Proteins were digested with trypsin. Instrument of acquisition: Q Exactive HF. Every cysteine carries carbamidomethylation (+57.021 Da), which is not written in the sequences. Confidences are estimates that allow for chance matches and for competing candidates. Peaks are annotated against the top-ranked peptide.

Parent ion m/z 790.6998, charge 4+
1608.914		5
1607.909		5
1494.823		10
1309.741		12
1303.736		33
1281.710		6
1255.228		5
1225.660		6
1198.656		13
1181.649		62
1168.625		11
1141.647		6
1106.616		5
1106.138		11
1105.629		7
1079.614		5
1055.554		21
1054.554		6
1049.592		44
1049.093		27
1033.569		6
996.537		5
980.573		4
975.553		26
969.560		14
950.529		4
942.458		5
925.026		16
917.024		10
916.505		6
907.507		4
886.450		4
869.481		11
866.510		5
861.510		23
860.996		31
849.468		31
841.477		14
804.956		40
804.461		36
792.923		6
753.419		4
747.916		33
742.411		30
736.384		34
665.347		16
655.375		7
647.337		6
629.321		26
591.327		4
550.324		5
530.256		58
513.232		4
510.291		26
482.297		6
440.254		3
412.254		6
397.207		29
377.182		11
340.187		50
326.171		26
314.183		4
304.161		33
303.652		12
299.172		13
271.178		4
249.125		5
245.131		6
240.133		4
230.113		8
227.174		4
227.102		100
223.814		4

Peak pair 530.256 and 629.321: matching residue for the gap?
Delta = 99.065; match: valine (V) (residue mass 99.068).

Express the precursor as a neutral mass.
Subtract 1.00728 from the m/z and multiply the result by 4: 3158.770 Da.

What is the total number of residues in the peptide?
28 amino acid residues.

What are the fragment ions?
y_2 +ER = 304.16, y_4 +PE = 530.26, y_5 +V = 629.32, y_6 +I = 742.41, y_7 +V = 841.48, y_8 +K = 969.56, y_10 +PD = 1181.65, y_10^2+ = 591.33, y_11 +K = 1309.74, y_11^2+ = 655.38, y_13 +GQ = 1494.82, y_13^2+ = 747.92, y_14 +L = 1607.91, y_14^2+ = 804.46, y_15^2+ +I = 861.00, y_16^2+ +Q = 925.03, y_17^2+ +T = 975.55, y_18^2+ +F = 1049.09, y_19^2+ +I = 1105.63, y_21^2+ +DA = 1198.66, y_22^2+ +L = 1255.23, y_23^2+ +P = 1303.74, y_23^3+ = 869.48, b_9 = 950.53, y_4-NH3 = 513.23, y_16-NH3^2+ = 916.51, int. PE = 227.10, int. IL = 227.17, int. TQ = 230.11, int. FT = 249.13, int. LGQ = 299.17, int. GQK = 314.18, int. PLD = 326.17, int. PEL = 340.19, int. FTQ = 377.18, int. PLDA = 397.21, int. QILG = 412.25, int. PLDAI = 510.29, int. PELPL = 550.32, int. PELPLD = 665.35, y_14^2+ isotope = 804.96, y_18^2+ isotope = 1049.59, y_19^2+ isotope = 1106.14, y_14 isotope = 1608.91

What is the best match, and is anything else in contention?
* LTPELPLDAIFTQILGQKPDKVIVPEER (prob. 0.99)

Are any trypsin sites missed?
Yes: after K21 (1 in all).

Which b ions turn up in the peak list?
b9.

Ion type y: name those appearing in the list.
y2, y4, y5, y6, y7, y8, y10, y11, y13, y14, y15, y16, y17, y18, y19, y21, y22 and y23.

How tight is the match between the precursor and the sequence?
From the calculated m/z, 790.6971, an error of +3.5 ppm follows.